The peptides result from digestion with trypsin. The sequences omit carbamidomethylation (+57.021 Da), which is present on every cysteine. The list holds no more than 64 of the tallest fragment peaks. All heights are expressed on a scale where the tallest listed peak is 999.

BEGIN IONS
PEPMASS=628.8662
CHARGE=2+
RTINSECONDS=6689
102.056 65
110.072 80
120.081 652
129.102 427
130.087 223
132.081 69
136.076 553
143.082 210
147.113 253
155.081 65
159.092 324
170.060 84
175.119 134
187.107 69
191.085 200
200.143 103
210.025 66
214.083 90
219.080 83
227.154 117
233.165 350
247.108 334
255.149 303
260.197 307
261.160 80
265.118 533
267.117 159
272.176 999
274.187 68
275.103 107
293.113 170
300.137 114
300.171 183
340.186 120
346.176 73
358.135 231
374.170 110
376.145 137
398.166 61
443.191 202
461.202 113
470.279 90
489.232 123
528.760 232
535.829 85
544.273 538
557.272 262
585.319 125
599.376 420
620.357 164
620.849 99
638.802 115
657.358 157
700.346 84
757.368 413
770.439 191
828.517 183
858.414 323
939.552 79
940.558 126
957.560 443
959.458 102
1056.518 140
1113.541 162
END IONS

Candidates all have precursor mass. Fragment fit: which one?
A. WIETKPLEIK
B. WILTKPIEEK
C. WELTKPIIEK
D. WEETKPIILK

Selected: A, WIETKPLEIK.

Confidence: 0.99
Ions assigned:
272.176,a2+
957.560,y8+
129.102,y1-H2O+
599.376,y5+
159.092,imm(W)
260.197,y2+
147.113,y1+
130.087,y1-NH3+
300.171,b2+
828.517,y7+
620.357,precursor-NH3++
340.186,internal PLE
470.279,y8-H2O++
535.829,y9++
939.552,y8-H2O+
102.056,imm(E)